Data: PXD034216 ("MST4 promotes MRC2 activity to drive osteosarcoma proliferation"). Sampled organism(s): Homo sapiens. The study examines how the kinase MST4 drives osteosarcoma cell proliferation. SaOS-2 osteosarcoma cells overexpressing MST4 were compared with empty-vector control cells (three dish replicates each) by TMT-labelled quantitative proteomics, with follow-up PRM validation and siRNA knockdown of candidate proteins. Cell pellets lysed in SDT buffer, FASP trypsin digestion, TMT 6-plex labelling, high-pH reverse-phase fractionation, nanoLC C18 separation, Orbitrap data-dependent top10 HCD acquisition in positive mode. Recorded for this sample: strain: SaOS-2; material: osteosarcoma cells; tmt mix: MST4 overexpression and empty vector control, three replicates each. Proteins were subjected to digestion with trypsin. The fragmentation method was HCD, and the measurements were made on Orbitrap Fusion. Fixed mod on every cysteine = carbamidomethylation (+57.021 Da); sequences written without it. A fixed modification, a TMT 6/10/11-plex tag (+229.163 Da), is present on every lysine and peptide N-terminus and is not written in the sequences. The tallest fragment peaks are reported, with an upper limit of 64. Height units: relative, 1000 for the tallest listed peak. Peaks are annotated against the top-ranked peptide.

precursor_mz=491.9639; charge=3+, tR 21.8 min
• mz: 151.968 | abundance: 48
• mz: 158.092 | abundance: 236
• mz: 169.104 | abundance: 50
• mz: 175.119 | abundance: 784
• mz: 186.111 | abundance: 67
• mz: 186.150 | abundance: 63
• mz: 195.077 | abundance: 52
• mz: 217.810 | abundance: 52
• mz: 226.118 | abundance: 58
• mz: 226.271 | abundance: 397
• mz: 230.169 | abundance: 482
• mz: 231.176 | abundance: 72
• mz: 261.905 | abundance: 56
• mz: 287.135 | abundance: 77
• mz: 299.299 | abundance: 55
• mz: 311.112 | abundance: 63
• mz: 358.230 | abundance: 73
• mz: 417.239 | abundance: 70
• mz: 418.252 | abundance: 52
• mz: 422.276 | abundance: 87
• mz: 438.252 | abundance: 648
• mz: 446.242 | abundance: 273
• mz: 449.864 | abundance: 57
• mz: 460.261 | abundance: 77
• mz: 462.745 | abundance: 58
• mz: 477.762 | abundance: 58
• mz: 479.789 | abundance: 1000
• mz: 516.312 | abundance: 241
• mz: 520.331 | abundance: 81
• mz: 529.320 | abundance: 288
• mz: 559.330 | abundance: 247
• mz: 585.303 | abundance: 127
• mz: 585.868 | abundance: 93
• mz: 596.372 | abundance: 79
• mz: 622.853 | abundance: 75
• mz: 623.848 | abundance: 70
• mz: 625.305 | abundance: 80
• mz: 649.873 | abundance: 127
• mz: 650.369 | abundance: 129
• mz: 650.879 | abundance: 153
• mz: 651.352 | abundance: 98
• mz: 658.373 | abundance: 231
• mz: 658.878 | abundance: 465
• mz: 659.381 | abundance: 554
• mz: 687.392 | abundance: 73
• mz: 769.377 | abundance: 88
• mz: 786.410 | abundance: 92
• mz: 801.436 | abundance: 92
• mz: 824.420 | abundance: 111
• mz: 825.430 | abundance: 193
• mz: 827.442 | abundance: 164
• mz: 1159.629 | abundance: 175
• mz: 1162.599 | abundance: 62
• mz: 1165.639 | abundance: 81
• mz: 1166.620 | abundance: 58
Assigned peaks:
  158.092 y1-NH3
  175.119 y1
  230.169 cleaved tag
  287.135 y2-NH3
  358.230 b1
  417.239 y3
  422.276 b3 2+
  479.789 b4 2+
  516.312 y4
  529.320 b5 2+
  585.868 b6 2+
Top hit: QKQDVIER, 99%
PTMs: only the fixed ones; Calculated mass: 1472.8717 Da; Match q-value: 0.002; Protein: Structural maintenance of chromosomes protein 5 (SMC5, Q8IY18); Location: 340-347; Species: Homo sapiens; Measured neutral mass: 1472.870 Da; Order not shown by the fragments: K2-Q3